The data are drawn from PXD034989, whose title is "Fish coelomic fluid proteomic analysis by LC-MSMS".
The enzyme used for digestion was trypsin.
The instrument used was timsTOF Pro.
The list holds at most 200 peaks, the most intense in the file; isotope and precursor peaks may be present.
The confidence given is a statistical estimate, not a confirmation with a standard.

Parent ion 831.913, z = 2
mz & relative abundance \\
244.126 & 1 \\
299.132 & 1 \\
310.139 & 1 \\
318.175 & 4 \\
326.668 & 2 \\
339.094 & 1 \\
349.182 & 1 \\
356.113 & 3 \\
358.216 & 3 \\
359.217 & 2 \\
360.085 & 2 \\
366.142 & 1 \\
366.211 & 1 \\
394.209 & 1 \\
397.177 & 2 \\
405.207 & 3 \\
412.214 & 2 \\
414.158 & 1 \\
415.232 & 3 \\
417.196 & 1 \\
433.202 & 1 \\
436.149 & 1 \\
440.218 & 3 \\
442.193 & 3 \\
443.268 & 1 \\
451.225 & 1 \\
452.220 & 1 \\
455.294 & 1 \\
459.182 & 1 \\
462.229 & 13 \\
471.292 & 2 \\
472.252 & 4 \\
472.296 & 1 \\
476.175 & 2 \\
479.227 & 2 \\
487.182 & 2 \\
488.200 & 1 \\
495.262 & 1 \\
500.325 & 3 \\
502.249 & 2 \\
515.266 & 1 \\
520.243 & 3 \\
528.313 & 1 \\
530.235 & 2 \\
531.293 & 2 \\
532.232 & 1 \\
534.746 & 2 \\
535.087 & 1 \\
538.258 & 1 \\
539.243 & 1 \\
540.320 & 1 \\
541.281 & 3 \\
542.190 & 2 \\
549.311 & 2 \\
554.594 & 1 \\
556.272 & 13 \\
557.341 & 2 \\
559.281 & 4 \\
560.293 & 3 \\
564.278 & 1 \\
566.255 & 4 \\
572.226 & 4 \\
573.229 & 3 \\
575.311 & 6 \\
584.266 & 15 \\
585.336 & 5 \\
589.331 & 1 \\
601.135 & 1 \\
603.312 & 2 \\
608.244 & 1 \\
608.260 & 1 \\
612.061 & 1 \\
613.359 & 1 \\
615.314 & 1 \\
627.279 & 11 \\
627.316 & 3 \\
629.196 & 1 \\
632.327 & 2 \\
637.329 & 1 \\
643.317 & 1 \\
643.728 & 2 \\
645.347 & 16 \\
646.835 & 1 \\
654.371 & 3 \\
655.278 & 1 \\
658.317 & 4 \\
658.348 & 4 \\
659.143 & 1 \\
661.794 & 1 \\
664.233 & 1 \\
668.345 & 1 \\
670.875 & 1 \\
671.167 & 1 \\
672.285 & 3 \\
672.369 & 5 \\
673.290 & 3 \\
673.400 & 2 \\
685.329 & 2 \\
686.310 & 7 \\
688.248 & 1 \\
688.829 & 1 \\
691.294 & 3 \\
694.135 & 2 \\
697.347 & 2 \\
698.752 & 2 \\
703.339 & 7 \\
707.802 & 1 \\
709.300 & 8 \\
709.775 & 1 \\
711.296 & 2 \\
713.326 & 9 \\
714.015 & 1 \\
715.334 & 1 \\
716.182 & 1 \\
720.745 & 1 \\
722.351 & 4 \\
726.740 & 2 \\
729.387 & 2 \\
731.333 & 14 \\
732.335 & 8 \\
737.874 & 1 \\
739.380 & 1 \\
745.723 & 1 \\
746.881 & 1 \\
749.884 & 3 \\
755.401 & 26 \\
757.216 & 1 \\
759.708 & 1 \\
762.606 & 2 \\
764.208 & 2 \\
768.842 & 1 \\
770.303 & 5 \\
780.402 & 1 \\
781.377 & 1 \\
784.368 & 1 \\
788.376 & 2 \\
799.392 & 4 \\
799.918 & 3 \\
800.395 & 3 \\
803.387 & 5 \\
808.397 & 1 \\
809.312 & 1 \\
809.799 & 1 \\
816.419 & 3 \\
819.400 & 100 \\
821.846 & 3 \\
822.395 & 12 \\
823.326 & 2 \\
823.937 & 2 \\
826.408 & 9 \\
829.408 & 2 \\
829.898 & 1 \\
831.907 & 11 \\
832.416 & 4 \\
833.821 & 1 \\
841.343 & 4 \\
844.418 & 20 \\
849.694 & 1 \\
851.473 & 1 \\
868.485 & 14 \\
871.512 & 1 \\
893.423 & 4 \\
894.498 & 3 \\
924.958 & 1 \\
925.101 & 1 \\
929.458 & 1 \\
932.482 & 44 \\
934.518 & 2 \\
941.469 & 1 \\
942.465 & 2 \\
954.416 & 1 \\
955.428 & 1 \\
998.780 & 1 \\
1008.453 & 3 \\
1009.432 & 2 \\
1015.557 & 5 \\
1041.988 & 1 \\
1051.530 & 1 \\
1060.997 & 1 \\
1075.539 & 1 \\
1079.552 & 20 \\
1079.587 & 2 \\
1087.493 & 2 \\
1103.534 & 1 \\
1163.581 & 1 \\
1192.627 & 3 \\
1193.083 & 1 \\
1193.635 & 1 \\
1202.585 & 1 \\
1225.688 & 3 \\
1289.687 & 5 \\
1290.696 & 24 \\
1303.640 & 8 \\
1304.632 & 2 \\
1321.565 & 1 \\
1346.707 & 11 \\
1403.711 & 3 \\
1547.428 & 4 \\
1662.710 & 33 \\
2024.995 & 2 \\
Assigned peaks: 819.400 is y8; 932.482 is y9; 755.401 is y8-CH4SO; 1079.552 is y10; 844.418 is b9; 645.347 is y12 2+; 584.266 is b7; 731.333 is b8; 868.485 is y9-CH4SO; 556.272 is a7; 462.229 is y5; 1346.707 is y13; 831.907 is prec 2+; 713.326 is b8-H2O; 826.408 is b9-H2O; 732.335 is b8 isotope; 703.339 is a8; 575.311 is y6; 1289.687 is y12; 1015.557 is y10-CH4SO; 722.351 is y7; 318.175 is y3; 566.255 is b7-H2O; 658.348 is y7-CH4SO; 816.419 is a9; 1225.688 is y12-CH4SO; 1192.627 is y11; 405.207 is y4; 415.232 is int GPLF; 471.292 is int PLFL; 299.132 is int SGGP; 941.469 is b10; 1193.635 is y11 isotope; 244.126 is y2-NH3; 472.296 is int PLFL isotope
Sequence: GDSGGPLFLPM[Oxidation]LGSGNK
Match probability: 0.99
Not ruled out: -
Theoretical neutral mass: 1661.8083 Da
Explained intensity: 51%
Backbone bonds with an ion: 11 of 16
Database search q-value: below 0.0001
Precursor neutral mass: 1661.811 Da
Residues whose order the peaks leave open: G1-G4, G15-K17